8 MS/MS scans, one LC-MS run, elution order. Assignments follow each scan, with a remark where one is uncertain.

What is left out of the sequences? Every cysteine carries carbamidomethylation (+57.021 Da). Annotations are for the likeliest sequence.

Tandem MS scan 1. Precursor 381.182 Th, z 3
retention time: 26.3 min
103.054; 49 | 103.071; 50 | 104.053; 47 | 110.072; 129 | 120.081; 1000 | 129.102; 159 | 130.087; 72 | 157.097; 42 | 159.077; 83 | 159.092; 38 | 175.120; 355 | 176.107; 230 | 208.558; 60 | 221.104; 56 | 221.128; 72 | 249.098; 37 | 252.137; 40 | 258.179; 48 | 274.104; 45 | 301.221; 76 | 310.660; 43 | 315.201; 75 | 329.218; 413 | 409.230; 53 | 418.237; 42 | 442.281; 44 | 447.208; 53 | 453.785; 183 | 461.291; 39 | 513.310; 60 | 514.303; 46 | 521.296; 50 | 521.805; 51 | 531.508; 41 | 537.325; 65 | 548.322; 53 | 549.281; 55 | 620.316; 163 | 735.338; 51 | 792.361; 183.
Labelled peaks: 175.120: y1 +R; 418.237: y3 +S[Formyl]K; 549.281: y4 +M; 620.316: y5 +A; 310.660: y5++; 735.338: y6 +D; 792.361: y7 +G; 447.208: y8++ +T; 221.128: a2; 159.077: internal TG; 104.053: immonium M; 120.081: immonium F
Peptide candidates: {"FTTGDAMS[Formyl]KR": 0.90}
Formula: C47H76N14O17S
Bonds covered: 7 of 9
Order not shown by the fragments: F1-T2, S8-K9

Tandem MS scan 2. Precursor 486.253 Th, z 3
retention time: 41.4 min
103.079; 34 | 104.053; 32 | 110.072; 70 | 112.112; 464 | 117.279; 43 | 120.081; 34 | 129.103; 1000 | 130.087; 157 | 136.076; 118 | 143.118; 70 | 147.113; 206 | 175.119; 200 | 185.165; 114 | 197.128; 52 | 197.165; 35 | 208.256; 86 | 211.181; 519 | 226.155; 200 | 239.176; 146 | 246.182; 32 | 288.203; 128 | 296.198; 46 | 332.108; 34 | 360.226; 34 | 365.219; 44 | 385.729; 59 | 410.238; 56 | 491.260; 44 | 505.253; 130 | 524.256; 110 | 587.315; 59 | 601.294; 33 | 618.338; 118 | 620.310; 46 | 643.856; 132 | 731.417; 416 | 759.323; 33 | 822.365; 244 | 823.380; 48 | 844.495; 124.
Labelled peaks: 147.113: y1 +K; 246.182: y2 +V; 360.226: y3 +N; 491.260: y4 +M; 620.310: y5 +E; 822.365: y7 +SD; 524.256: y9++ +PK; 239.176: b2 +[Delta:H(2)C(2)]-VL; 296.198: b3 +G; 410.238: b4 +N; 129.103: y1-H2O; 130.087: y1-NH3; 211.181: a2; 332.108: internal SDE; 104.053: immonium M
Peptide candidates: {"[Delta:H(2)C(2)]-VLGNPKSDEMNVK": 0.85}
Bonds covered: 9 of 12
Order not shown by the fragments: V1-L2, P5-K6, S7-D8

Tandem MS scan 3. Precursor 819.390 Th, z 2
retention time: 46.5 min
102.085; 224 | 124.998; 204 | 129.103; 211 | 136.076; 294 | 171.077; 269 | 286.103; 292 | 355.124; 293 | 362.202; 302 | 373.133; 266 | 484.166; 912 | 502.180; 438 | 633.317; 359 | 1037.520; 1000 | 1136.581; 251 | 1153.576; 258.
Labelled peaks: 362.202: y3 +SQK; 633.317: y6 +GDV; 1037.520: y9 +YQL; 1136.581: y10 +V; 171.077: b2 +[Delta:H(2)C(2)]-SG; 286.103: b3 +D; 373.133: b4 +S; 502.180: b5 +E; 129.103: y1-H2O; 355.124: b4-H2O; 484.166: b5-H2O; 136.076: immonium Y
Peptide candidates: {"[Delta:H(2)C(2)]-SGDSEVYQLGDVSQK": 0.90}
Bonds covered: 7 of 14
Order not shown by the fragments: S1-G2, Y7-L9, G10-V12, S13-K15

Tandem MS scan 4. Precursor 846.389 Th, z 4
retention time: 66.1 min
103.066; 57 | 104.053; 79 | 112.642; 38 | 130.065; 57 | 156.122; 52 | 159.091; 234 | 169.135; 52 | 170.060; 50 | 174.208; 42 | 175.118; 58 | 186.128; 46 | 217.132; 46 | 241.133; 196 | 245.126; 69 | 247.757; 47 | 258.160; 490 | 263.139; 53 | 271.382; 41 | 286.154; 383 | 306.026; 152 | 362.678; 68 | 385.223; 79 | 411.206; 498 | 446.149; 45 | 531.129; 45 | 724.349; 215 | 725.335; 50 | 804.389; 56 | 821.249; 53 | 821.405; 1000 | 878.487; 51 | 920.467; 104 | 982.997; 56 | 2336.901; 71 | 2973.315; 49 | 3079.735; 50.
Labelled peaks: 175.118: y1 +R; 724.349: y5; 362.678: y5++; 821.405: y6 +P; 411.206: y6++; 920.467: y7 +V; 286.154: b2 +WV; 385.223: b3 +V; 258.160: a2; 263.139: internal VY; 104.053: immonium M; 159.091: immonium W
Peptide candidates: {"WVVYTTEMN[Deamidated]GKNTFWDVDGSMVPPEWHR": 0.40, "WVVYTTEMNGKNTFWDVDGSMVPPEWHR isolated at M+1": 0.10, "WVVYTTEMNGKN[Deamidated]TFWDVDGSMVPPEWHR": 0.10}

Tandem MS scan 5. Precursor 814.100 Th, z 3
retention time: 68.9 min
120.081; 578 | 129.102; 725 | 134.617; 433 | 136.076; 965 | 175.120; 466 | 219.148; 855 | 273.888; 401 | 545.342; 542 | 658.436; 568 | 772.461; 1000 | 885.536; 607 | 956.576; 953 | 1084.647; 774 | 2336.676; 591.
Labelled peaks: 175.120: y1 +R; 545.342: y5; 658.436: y6 +I; 772.461: y7 +N; 885.536: y8 +L; 956.576: y9 +A; 1084.647: y10 +Q; 219.148: a2; 120.081: immonium F; 136.076: immonium Y
Peptide candidates: {"FVSQKNMEDYLQALNISLAVR isolated at M+1": 0.85}
Formula: C108H175N29O33S
Bonds covered: 7 of 20
Order not shown by the fragments: F1-L11, S17-V20

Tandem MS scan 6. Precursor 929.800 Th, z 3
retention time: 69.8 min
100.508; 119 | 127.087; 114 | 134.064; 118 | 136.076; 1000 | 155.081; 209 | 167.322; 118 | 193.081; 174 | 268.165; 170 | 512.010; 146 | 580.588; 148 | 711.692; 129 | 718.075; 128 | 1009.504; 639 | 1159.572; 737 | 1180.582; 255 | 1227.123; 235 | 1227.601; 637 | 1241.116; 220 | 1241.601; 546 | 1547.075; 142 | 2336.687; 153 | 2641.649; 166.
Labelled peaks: 193.081: y2 +SS; 155.081: b2 +GP; 268.165: b3 +I; 1180.582: b10; 1009.504: b17++; 1159.572: b20++ +VSN; 1241.116: b21++ +Y; 127.087: a2; 136.076: immonium Y
Peptide candidates: {"GPIMSIYFRDPDRNLIEVSNYISS isolated at M+1": 0.85}
Formula: C124H192N32O39S
Bonds covered: 7 of 23
Order not shown by the fragments: G1-P2, M4-D10, P11-E17, V18-N20

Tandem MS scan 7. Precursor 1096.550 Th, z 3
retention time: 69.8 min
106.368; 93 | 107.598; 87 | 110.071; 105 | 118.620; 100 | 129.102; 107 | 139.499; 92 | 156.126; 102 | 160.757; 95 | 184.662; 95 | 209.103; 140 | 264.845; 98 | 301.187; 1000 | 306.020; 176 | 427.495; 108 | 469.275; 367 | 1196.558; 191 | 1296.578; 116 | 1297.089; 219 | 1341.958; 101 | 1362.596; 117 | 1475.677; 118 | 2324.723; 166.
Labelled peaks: 301.187: y3 +PGK; 469.275: y5 +PA; 1475.677: b14; 1196.558: b21++; 1296.578: b23++ +AE; 129.102: y1-H2O; 110.071: immonium H; 1297.089: b23++ M+1
Peptide candidates: {"ISEEALRADGFGDNPFYHCLVAEILPAPGK isolated at M+1": 0.60}

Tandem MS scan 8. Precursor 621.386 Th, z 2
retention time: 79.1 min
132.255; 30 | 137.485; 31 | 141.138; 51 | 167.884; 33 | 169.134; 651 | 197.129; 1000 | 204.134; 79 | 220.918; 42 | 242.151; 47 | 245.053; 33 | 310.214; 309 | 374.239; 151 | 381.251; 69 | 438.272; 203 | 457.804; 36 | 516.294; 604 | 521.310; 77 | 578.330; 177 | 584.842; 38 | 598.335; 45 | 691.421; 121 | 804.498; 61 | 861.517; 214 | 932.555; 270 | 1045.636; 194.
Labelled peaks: 204.134: y2 +GK; 374.239: y4 +GL; 521.310: y5 +F; 578.330: y6 +G; 691.421: y7 +L; 804.498: y8 +L; 861.517: y9 +G; 932.555: y10 +A; 1045.636: y11 +L; 197.129: b2 +[Delta:H(2)C(2)]-VA; 310.214: b3 +L; 381.251: b4 +A; 438.272: b5 +G; 169.134: a2; 242.151: internal LAG
Peptide candidates: {"[Delta:H(2)C(2)]-VALAGLLGFGLGK": 0.85}
Bonds covered: 9 of 12
Order not shown by the fragments: V1-A2, G10-L11, G12-K13

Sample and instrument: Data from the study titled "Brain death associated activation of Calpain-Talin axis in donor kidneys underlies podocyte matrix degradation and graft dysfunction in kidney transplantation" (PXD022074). The sample comes from Homo sapiens. Conditions of this sample: run type: fraction series; material: kidney cortex biopsy, pooled; fraction: gel slice 22. Proteolysis was carried out with trypsin. Acquired on Q Exactive HF.